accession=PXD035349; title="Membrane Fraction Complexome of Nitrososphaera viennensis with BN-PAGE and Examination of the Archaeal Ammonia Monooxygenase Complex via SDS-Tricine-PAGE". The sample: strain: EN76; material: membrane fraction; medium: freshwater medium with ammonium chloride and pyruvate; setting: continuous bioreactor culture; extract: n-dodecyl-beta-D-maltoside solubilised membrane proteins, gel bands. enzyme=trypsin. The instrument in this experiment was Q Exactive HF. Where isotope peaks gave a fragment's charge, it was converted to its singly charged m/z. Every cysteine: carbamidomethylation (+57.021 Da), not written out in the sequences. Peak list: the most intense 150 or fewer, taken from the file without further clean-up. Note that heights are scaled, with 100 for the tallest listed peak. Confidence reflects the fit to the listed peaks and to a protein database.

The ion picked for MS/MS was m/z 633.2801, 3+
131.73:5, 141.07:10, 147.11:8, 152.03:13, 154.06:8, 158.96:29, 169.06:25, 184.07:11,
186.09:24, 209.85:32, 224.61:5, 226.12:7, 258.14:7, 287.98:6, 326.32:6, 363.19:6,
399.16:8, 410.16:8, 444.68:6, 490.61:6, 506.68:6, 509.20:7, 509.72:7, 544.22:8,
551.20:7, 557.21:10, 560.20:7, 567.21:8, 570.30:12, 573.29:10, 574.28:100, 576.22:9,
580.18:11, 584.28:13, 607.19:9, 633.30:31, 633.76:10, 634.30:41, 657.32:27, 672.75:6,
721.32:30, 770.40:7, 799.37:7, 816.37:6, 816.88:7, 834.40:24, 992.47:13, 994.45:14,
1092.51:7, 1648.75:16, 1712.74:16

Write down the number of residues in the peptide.
A total of 17 residues.

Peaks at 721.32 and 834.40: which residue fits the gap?
The gap amounts to 113.08; the matching residue is leucine or isoleucine (L/I) at residue mass 113.08.

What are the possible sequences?
- GQDDKNTM(+15.99)GTIM(+15.99)PNSEK	99%

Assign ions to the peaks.
147.11,y(1)
363.19,y(3)
574.28,y(5)
721.32,y(6)
834.40,y(7)
992.47,y(9)
1712.74,y(15)
186.09,b(2)
258.14,y(2)-H2O
657.32,y(6)-CH4SO
770.40,y(7)-CH4SO
1648.75,y(15)-CH4SO
169.06,b(2)-NH3
444.68,b(8)-H2O++

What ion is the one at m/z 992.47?
m/z 992.47 is identified as y(9), representing the last 9 residues (GTIMPNSEK), charge 1+.

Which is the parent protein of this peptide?
Uncharacterized protein (NVIE_024920, A0A060HJN1), residues 100 to 116.